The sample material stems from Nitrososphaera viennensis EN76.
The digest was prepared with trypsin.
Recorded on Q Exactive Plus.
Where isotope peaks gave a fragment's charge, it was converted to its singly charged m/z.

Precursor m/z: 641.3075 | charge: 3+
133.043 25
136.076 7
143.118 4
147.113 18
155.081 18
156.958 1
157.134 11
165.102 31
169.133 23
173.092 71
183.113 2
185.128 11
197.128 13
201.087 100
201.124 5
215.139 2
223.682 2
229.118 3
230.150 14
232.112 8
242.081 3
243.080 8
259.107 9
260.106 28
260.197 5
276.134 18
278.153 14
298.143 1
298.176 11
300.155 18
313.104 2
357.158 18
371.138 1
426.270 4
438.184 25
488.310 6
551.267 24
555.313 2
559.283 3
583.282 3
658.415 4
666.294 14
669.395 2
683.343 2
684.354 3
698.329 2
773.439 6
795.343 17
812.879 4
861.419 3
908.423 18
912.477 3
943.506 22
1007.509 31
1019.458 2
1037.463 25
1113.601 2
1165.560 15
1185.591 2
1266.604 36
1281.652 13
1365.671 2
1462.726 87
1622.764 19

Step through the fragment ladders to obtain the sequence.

The precursor's neutral mass is 1920.901 Da, given m/z 641.3075 and charge 3+.

y series, reading in from the C-terminus, initial value water plus a proton (19.018):
y1 147.113: +128.095 = K
y2 278.153: +131.040 = M
y3 438.184: +160.031 = C(+57.02)
y4 551.267: +113.083 = L/I
y5 666.294: +115.027 = D
y6 795.343: +129.049 = E
y7 908.423: +113.080 = L/I
y8 1037.463: +129.040 = E
y9 1165.560: +128.097 = K
y10 1266.604: +101.044 = T
y11 1365.671: +99.067 = V
y12 1462.726: +97.055 = P
y13 1622.764: +160.038 = C(+57.02)
From the end of the y ladder to the whole peptide (MH+): 299.14 = tentatively L/I + W, order unknown

b-ion series, N-terminus onward, starting at 1.007 (a proton):
b2 201.087: +200.080 = tentatively A + E, order unknown
b3 300.155: +99.068 = V

The steps fix <gap 200.080>VC[Carbamidomethyl]PVTKELEDLC[Carbamidomethyl]MK, where a mass stands for residues that they leave open. Each L may be isoleucine.

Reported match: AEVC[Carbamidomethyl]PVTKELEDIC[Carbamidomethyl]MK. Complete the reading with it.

Gap 200.080 -> AE (200.080)
Total: 1920.900 Da calculated, 1920.901 Da from the precursor.

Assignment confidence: high, 99%
What each peak is: 133.043 immonium C(cam), 147.113 y1+, 169.133 int. PV-CO, 173.092 a2+, 183.113 int. VT-H2O, 197.128 int. PV, 201.087 b2+, 201.124 int. VT, 229.118 int. EV, 230.150 int. TK, 232.112 int. VC[Carbamidomethyl]-CO, 260.106 int. VC[Carbamidomethyl], 276.134 y4++, 278.153 y2+, 298.176 int. PVT, 300.155 b3+, 357.158 int. VC[Carbamidomethyl]P, 426.270 int. PVTK, 438.184 y3+, 551.267 y4+, 555.313 int. PVTKE, 583.282 y9++, 666.294 y5+, 683.343 y11++, 795.343 y6+, 861.419 y14++, 908.423 y7+, 1019.458 y8-H2O+, 1037.463 y8+, 1165.560 y9+, 1266.604 y10+, 1365.671 y11+, 1462.726 y12+, 1622.764 y13+